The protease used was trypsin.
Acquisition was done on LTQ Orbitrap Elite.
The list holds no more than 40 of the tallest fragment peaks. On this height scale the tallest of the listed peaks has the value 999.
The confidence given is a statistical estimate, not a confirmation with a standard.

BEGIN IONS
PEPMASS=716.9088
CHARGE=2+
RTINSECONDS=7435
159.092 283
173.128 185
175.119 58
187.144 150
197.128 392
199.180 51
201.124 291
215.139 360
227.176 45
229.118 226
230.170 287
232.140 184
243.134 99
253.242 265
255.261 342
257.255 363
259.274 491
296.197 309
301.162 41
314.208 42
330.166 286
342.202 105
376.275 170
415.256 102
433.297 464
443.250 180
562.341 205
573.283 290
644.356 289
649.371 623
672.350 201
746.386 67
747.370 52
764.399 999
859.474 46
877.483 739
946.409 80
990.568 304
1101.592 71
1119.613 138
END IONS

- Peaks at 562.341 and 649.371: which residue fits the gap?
  The gap comes to 87.030. The residue that fits is serine (S), residue mass 87.032.

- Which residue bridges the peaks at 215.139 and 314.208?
  Taking the difference yields 99.069, in agreement with valine (V), residue mass 99.068.

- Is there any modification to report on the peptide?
  Yes. Modification list: a TMT 6/10/11-plex tag on K11.

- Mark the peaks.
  [(376.275, "y(1) +K[TMT6plex]"), (433.297, "y(2) +G"), (562.341, "y(3) +E"), (649.371, "y(4) +S"), (764.399, "y(5) +D"), (877.483, "y(6) +L"), (990.568, "y(7) +L"), (1119.613, "y(8) +E"), (215.139, "b(2) +IT"), (314.208, "b(3) +V"), (443.250, "b(4) +E"), (746.386, "y(5)-18"), (747.370, "y(5)-17"), (859.474, "y(6)-18"), (1101.592, "y(8)-18"), (197.128, "b(2)-18"), (296.197, "b(3)-18"), (187.144, "a(2)"), (415.256, "a(4)"), (173.128, "internal TV-28"), (199.180, "internal LL-28"), (201.124, "internal TV"), (227.176, "internal LL"), (229.118, "internal VE"), (243.134, "internal EL"), (330.166, "internal TVE"), (342.202, "internal VEL"), (230.170, "tag ion")]

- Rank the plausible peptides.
  ITVELLDSEGK[TMT6plex], almost certain, 99%

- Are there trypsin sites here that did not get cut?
  Count: 0.

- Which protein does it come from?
  SCO-spondin (MGAL_10B040589, A0A8B6DPQ0), residues 3713 to 3723; it is shared, with other genes numbering 3.